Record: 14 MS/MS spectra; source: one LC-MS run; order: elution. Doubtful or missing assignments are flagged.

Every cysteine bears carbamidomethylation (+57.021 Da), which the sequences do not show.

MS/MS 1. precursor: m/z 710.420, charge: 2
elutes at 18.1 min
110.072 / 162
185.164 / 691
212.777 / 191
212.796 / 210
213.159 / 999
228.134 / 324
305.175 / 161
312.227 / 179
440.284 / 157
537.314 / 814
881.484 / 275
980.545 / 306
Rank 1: VLVQVTKDPVGHK
Confidence: 0.90
Mods: none
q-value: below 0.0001
Peak annotations: [(110.072, "immonium H"), (185.164, "a2+"), (213.159, "b2+"), (228.134, "internal-VQ"), (312.227, "b3+"), (440.284, "b4+"), (537.314, "y5+"), (881.484, "y8+"), (980.545, "y9+")]

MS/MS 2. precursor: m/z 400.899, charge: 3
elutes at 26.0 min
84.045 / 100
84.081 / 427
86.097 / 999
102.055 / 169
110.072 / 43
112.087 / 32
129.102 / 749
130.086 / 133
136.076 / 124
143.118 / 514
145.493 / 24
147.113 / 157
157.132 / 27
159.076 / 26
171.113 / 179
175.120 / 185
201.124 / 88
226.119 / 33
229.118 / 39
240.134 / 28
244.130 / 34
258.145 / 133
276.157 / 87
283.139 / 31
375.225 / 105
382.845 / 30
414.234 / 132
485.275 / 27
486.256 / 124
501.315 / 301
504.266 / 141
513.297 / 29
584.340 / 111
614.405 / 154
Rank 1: AVKVDAIEVEK
Confidence: 0.99
Mods: none
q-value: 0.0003
Peak annotations: [(84.045, "immonium E-H2O"), (84.081, "immonium K-NH3"), (86.097, "immonium L/I"), (102.055, "immonium E"), (129.102, "y1-H2O+"), (130.086, "y1-NH3+"), (143.118, "a2+"), (147.113, "y1+"), (171.113, "b2+"), (201.124, "internal-EV-CO"), (229.118, "internal-EV"), (258.145, "y2-H2O+"), (276.157, "y2+"), (375.225, "y3+"), (414.234, "internal-KVDA"), (486.256, "y4-H2O+"), (504.266, "y4+"), (513.297, "b5+"), (584.340, "b6+")]

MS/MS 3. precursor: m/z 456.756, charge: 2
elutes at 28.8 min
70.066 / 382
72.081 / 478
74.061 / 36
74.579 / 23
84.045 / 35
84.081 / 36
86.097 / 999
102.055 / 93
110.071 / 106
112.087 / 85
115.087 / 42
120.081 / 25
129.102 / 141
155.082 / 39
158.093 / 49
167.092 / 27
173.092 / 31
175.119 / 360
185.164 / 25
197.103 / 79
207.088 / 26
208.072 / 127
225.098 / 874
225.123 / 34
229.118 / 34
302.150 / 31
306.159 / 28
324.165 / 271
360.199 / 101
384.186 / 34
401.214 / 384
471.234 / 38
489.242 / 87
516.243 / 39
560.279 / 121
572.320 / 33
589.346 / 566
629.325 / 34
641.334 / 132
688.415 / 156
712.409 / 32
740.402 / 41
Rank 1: SHVPGFLR
Confidence: 0.90
Mods: none
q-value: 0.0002
Peak annotations: [(70.066, "immonium P"), (72.081, "immonium V"), (86.097, "immonium L/I"), (110.071, "immonium H"), (112.087, "immonium R-NH3"), (120.081, "immonium F"), (155.082, "internal-PG"), (158.093, "y1-NH3+"), (175.119, "y1+"), (197.103, "a2+"), (207.088, "b2-H2O+"), (225.098, "b2+"), (302.150, "internal-PGF"), (306.159, "b3-H2O+"), (324.165, "b3+"), (572.320, "y5-NH3+"), (589.346, "y5+"), (688.415, "y6+")]

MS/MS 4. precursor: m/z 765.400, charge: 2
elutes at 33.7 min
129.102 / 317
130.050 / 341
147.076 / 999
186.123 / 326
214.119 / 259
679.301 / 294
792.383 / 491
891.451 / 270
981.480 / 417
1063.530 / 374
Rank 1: (-17.03)-QKVQTAVLSADGSSR
Confidence: 0.90
Mods: cyclisation to pyroglutamate on the N-terminus
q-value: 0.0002
Peak annotations: [(679.301, "y7+"), (792.383, "y8+"), (891.451, "y9+"), (1063.530, "y11+")]

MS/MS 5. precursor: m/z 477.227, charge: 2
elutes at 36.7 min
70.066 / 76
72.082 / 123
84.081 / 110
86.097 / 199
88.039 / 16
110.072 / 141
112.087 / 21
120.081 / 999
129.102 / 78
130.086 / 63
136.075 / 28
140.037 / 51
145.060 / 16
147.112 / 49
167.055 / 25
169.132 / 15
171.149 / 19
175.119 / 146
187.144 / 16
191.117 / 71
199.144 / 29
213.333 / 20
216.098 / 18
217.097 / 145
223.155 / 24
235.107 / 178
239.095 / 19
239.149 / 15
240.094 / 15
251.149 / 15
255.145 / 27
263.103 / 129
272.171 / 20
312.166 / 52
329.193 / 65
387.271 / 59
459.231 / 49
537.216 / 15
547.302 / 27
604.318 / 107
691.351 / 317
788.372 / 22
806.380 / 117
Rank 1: FDSGAFGPR
Confidence: 0.99
Mods: none
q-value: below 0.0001
Peak annotations: [(70.066, "immonium P"), (88.039, "immonium D"), (112.087, "immonium R-NH3"), (120.081, "immonium F"), (145.060, "internal-SG"), (175.119, "y1+"), (216.098, "internal-SGA"), (235.107, "a2+"), (255.145, "y2-NH3+"), (263.103, "b2+"), (272.171, "y2+"), (312.166, "y3-NH3+"), (329.193, "y3+"), (459.231, "y4-NH3+"), (547.302, "y5+"), (604.318, "y6+"), (691.351, "y7+"), (788.372, "y8-H2O+"), (806.380, "y8+")]

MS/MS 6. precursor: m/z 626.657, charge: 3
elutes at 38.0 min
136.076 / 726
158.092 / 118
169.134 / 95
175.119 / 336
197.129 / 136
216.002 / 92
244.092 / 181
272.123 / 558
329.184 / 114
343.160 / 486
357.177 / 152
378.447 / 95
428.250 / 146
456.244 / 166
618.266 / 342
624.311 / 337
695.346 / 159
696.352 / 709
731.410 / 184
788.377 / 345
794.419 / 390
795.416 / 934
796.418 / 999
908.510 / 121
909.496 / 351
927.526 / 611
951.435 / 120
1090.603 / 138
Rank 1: RAGGEM(+15.99)VAYPVVETVQR
Confidence: 0.90
Mods: oxidation on M6
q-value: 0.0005
Peak annotations: [(136.076, "immonium Y"), (158.092, "y1-NH3+"), (175.119, "y1+"), (244.092, "internal-GGE"), (329.184, "internal-TVQ"), (618.266, "b6+"), (731.410, "y6+"), (788.377, "b8+"), (927.526, "y8+"), (951.435, "b9+")]
Probably co-isolated: VGDAIVAGTAYGR (2+, m/z 625.33): b3+ 272.123, b4+ 343.160, b5+ 456.244, y6+ 624.311, y7+ 695.346, y8+ 794.419

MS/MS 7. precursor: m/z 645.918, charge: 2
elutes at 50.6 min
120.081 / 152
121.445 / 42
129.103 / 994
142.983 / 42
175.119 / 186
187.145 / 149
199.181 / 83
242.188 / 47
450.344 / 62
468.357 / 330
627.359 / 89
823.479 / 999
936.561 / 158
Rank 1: LLKLPVPVQQR
Confidence: 0.90
Mods: none
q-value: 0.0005
Peak annotations: [(175.119, "y1+"), (199.181, "a2+"), (242.188, "internal-LK"), (450.344, "b4-H2O+"), (468.357, "b4+"), (627.359, "y5+"), (823.479, "y7+"), (936.561, "y8+")]

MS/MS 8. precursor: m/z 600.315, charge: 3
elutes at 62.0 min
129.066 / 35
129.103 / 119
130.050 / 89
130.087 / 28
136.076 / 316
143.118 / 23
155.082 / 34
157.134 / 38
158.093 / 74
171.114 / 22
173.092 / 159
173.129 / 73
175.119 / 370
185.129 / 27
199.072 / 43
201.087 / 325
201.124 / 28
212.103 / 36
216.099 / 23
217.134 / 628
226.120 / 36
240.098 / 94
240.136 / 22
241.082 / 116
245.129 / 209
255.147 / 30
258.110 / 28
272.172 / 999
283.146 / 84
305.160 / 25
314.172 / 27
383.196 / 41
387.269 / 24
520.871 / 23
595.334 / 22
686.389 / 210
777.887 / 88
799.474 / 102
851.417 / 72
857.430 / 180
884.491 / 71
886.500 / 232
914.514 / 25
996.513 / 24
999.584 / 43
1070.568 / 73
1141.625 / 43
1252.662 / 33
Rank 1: (+42.01)-SEQASVLQTALNKDPR
Confidence: 0.90
Mods: acetylation on the N-terminus
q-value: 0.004
Peak annotations: [(130.050, "b1+"), (158.093, "y1-NH3+"), (175.119, "y1+"), (241.082, "b2-H2O+"), (255.147, "y2-NH3+"), (272.172, "y2+"), (914.514, "y8+")]

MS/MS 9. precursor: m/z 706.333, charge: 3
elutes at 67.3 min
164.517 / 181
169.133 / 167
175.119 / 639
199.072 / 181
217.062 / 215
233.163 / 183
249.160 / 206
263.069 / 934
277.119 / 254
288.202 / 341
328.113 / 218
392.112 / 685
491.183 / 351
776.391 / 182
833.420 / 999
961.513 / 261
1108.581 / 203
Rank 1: M(+15.99)DEVIFEEFKGTGNSELR
Confidence: 0.99
Mods: oxidation on M1
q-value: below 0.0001
Peak annotations: [(175.119, "y1+"), (199.072, "b2-CH4SO+"), (263.069, "b2+"), (277.119, "internal-FE"), (288.202, "y2+"), (328.113, "b3-CH4SO+"), (392.112, "b3+"), (491.183, "b4+"), (776.391, "y7+"), (833.420, "y8+"), (961.513, "y9+"), (1108.581, "y10+")]

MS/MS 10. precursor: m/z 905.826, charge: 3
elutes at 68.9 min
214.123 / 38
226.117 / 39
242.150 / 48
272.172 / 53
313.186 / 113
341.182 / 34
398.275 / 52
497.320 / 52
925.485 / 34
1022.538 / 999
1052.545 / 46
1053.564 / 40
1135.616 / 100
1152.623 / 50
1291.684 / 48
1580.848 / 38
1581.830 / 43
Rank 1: GLAALGFGHVEVGTVTAIPQEGNPKPR
Confidence: 0.90
Mods: none
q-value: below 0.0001
Peak annotations: [(226.117, "internal-PQ"), (242.150, "b3+"), (272.172, "y2+"), (313.186, "b4+"), (497.320, "y4+"), (925.485, "y8+"), (1022.538, "y9+"), (1052.545, "b11+"), (1135.616, "y10+"), (1291.684, "b14-H2O+"), (1580.848, "b17+")]

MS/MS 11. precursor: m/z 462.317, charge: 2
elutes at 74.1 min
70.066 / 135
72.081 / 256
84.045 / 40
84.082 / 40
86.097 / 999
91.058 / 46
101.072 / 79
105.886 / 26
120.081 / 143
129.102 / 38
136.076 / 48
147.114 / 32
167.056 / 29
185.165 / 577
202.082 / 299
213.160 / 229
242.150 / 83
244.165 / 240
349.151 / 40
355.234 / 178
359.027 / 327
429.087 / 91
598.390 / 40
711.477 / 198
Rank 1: LVLLQLPK
Confidence: 0.99
Mods: none
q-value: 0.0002
Peak annotations: [(70.066, "immonium P"), (72.081, "immonium V"), (84.045, "immonium Q-NH3"), (84.082, "immonium K-NH3"), (86.097, "immonium L/I"), (101.072, "immonium Q"), (129.102, "y1-H2O+"), (147.114, "y1+"), (185.165, "a2+"), (213.160, "b2+"), (242.150, "internal-LQ"), (244.165, "y2+"), (355.234, "internal-LLQ"), (598.390, "y5+"), (711.477, "y6+")]

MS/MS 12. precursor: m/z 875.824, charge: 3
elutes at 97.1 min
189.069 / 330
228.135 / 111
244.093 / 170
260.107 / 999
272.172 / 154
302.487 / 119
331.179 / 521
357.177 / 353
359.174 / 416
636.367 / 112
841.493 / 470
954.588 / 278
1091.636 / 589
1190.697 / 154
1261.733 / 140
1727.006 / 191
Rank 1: MGAVIDQLAPGPLTAVHLGAGALTVPR
Confidence: 0.90
Mods: none
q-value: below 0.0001
Peak annotations: [(189.069, "b2+"), (228.135, "y4-NH3++"), (244.093, "internal-DQ"), (260.107, "b3+"), (272.172, "y2+"), (331.179, "a4+"), (357.177, "internal-IDQ"), (359.174, "b4+"), (841.493, "y9+"), (954.588, "y10+"), (1091.636, "y11+"), (1190.697, "y12+"), (1261.733, "y13+"), (1727.006, "y18+")]

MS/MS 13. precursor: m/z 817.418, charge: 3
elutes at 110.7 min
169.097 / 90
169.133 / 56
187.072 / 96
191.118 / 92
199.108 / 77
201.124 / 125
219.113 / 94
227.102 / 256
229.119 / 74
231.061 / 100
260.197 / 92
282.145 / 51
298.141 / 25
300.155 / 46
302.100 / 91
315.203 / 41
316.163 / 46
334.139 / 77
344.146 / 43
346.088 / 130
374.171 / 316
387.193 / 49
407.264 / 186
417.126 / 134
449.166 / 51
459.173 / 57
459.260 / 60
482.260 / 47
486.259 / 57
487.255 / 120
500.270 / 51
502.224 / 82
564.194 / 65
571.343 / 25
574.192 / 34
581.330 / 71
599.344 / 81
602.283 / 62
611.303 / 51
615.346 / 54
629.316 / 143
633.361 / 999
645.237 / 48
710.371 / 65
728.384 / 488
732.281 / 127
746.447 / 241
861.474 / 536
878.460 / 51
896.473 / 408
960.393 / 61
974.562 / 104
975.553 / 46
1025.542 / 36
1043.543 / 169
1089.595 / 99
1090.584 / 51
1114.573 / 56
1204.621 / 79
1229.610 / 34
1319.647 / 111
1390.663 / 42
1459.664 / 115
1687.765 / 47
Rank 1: RPDELVAYLEAHIEQGPELDR
Confidence: 0.60
Other possibilities: VSFTAGDNEKAIDRHATAFMLR - 0.15
Another sequence also explains some of the peaks.
Peak annotations (top candidate): [(611.303, "b5+"), (629.316, "y5+"), (710.371, "b6+")]

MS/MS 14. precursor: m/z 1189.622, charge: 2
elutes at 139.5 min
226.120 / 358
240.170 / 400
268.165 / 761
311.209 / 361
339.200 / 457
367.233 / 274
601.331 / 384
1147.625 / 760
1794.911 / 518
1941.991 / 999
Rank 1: APGIVFGFEEALGYLVNPETVR
Confidence: 0.60
Peak annotations: [(226.120, "b3+"), (268.165, "internal-PGI"), (311.209, "a4+"), (339.200, "b4+"), (367.233, "internal-PGIV"), (601.331, "y5+"), (1147.625, "y10+")]

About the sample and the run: Species: Microbacterium sp. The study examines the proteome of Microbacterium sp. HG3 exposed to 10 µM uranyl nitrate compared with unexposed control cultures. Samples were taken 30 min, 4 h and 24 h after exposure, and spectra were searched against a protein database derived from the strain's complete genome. Recorded for this sample: strain: HG3. Proteins were cut into peptides with trypsin. The data come from Q Exactive HF.